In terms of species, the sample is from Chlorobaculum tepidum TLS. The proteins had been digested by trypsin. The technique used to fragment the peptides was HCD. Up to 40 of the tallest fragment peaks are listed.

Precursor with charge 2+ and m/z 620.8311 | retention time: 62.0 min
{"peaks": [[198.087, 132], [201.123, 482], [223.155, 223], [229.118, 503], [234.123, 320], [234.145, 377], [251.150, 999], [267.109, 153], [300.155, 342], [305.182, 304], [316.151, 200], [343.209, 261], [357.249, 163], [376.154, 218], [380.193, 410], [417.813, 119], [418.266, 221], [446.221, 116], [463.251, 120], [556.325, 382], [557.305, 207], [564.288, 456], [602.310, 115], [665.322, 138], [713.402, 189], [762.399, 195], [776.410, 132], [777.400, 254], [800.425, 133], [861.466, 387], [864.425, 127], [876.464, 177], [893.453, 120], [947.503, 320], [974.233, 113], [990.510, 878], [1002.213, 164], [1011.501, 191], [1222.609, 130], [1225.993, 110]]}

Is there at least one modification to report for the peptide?
No modification to report.

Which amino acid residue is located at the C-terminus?
Lysine, K.

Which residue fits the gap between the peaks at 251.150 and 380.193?
The gap is 129.043, which matches glutamate (E), residue mass 129.043.

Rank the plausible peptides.
- LHEVDALNTTK (almost certain, 99%)

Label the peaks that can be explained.
a_2: 223.155
b_2: 251.150
int. DAL: 300.155
b_3: 380.193
y_4-NH3: 446.221
y_4: 463.251
y_10²⁺: 564.288
b_6: 665.322
y_7: 762.399
y_8: 861.466
y_9: 990.510

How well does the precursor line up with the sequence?
By calculation the m/z is 620.8302, which means an error of +1.4 ppm.